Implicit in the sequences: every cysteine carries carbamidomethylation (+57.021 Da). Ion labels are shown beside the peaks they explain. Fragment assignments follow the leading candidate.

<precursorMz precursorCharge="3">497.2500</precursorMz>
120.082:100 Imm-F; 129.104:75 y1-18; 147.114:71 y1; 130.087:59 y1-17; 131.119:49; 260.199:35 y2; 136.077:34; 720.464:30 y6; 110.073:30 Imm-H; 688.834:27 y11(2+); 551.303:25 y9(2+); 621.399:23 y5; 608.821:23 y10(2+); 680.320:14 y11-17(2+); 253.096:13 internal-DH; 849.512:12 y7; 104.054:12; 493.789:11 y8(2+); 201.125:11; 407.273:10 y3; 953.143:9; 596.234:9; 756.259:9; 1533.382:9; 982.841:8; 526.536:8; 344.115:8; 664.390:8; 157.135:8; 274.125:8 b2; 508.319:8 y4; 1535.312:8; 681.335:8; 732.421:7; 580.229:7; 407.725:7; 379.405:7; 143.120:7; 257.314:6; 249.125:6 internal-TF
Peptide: LCN[+0.9840]DHEVLTFIK
Estimated confidence: 0.90
Modified residues: deamidation on N3
Molecular formula: C66H104N16O21S
Intensity explained: 71%
Protein match: Heterogeneous nuclear ribonucleoprotein L-like (HNRNPLL, Q8WVV9)
Taxon: Homo sapiens
Measured neutral mass: 1488.728 Da

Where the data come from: The sample under study is from Homo sapiens. Conditions of this sample: material: cell line. The protease here was trypsin. The peptide ions were fragmented by HCD.